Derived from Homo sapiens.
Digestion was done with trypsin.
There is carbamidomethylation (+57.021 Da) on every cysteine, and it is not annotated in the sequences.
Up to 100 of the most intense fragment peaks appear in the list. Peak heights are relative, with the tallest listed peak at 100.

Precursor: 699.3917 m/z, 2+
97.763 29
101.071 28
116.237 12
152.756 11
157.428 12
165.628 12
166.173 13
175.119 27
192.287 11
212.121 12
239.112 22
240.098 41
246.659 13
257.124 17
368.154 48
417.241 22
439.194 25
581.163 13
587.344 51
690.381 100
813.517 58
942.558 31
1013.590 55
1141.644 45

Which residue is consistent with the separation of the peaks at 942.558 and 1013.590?
Observed difference: 71.032. Matching residue: alanine (A). Residue mass: 71.037.

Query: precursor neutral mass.
Neutral mass = 2 × (m/z − 1.00728) = 1396.769 Da.

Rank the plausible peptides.
1. QQQAELLAVIER, firm, 99%

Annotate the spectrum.
101.071: a1
175.119: y1
239.112: b2-H2O
240.098: b2-NH3
257.124: b2
368.154: b3-NH3
417.241: y3
439.194: b4-NH3
587.344: y5
690.381: parent-H2O 2+
813.517: y7
942.558: y8
1013.590: y9
1141.644: y10

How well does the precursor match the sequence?
The error is +1.0 ppm relative to the theoretical m/z of 699.3910.